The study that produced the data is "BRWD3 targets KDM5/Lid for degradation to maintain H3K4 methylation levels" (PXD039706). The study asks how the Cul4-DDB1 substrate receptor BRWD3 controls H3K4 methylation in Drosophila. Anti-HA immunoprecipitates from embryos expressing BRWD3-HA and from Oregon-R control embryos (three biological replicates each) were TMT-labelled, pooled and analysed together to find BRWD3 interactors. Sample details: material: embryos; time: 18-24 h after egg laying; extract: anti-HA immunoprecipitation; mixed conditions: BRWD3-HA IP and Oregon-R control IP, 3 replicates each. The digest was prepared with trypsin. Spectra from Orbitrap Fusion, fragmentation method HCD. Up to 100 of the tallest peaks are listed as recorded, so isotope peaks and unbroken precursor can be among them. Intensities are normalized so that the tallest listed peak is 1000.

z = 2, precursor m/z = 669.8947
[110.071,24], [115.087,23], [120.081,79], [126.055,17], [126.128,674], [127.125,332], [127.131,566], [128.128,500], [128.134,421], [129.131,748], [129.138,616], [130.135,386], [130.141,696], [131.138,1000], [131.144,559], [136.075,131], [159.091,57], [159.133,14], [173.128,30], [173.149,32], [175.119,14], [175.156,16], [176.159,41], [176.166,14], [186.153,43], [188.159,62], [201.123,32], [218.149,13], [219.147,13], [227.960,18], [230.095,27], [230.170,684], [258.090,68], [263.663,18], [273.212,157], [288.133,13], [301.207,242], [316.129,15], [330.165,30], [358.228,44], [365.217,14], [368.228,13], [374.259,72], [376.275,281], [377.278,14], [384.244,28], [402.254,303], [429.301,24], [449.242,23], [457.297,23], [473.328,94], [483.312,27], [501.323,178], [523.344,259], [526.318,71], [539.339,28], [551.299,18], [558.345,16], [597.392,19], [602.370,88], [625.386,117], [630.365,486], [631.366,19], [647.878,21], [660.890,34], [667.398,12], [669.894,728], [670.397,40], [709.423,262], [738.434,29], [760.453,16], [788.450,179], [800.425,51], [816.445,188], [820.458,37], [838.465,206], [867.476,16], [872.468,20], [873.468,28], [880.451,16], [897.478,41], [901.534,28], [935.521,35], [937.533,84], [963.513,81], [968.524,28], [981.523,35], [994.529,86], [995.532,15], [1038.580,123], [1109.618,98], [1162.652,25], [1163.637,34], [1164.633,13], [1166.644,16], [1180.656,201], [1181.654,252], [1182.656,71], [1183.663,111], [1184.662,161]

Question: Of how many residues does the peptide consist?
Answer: Peptide length = 7 residues.

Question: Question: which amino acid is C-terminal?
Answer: K, that is, lysine.

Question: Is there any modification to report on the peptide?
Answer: Yes, specifically a TMT 6/10/11-plex tag on the N-terminus and a TMT 6/10/11-plex tag on K7.

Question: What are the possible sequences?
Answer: (tmt)-ATVEWFK(tmt)
Conf.: 99%
Not ruled out: none

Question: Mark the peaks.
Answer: imm F = 120.081, reporter = 126.128, reporter = 127.125, reporter = 127.131, reporter = 128.128, reporter = 128.134, reporter = 129.131, reporter = 129.138, reporter = 130.135, reporter = 130.141, reporter = 131.138, reporter = 131.144, imm W = 159.091, int. TV-CO = 173.128, int. TV = 201.123, cleaved tag = 230.170, a1 = 273.212, int. EW-CO = 288.133, b1 = 301.207, int. EW = 316.129, int. TVE = 330.165, a2 = 374.259, y1 = 376.275, y1 isotope = 377.278, b2-H2O = 384.244, b2 = 402.254, a3 = 473.328, b3-H2O = 483.312, b3 = 501.323, y2 = 523.344, a4 = 602.370, b4 = 630.365, b4 isotope = 631.366, p-H2O++ = 660.890, p++ = 669.894, p++ isotope = 670.397, y3 = 709.423, a5 = 788.450, b5 = 816.445, y4-H2O = 820.458, y4 = 838.465, a6 = 935.521, y5 = 937.533, b6 = 963.513, y6 = 1038.580

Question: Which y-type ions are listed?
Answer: y1, y2, y3, y4, y5 and y6.

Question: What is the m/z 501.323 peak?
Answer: m/z: 501.323 | Ion: b3 | Description: the first 3 residues (ATV), charge 1+

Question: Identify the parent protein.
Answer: Inorganic pyrophosphatase (Nurf-38, O77460), residues 235 to 241 (not unique: other genes encoding it, 2).

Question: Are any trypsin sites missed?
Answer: Zero.